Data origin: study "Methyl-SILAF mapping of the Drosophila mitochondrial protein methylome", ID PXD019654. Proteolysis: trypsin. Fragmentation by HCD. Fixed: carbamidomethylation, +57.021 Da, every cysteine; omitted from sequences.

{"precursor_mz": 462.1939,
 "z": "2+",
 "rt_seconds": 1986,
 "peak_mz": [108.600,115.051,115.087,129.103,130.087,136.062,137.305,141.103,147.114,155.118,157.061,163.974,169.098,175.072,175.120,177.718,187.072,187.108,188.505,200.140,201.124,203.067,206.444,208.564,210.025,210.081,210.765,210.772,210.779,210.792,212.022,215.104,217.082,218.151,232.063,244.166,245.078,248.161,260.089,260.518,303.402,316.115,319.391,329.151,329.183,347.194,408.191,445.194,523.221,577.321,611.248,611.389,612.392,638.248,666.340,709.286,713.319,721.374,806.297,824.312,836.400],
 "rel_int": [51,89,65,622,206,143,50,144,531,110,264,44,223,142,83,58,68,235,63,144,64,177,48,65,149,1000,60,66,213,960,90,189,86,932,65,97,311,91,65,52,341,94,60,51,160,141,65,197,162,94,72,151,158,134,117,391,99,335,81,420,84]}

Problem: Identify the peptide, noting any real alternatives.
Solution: VDADDCTK (0.99)

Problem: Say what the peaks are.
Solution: y1-18 = 129.103; y1-17 = 130.087; y1 = 147.114; a2 = 187.108; b2 = 215.104; y2 = 248.161; y3 = 408.191; y4 = 523.221; y5 = 638.248; y6 = 709.286; y7-18 = 806.297; y7 = 824.312
Probable co-eluting peptide: SDGSTETVK (2+), giving b2 = 203.067; b3 = 260.089; y5 = 577.321; y7 = 721.374; y8 = 836.400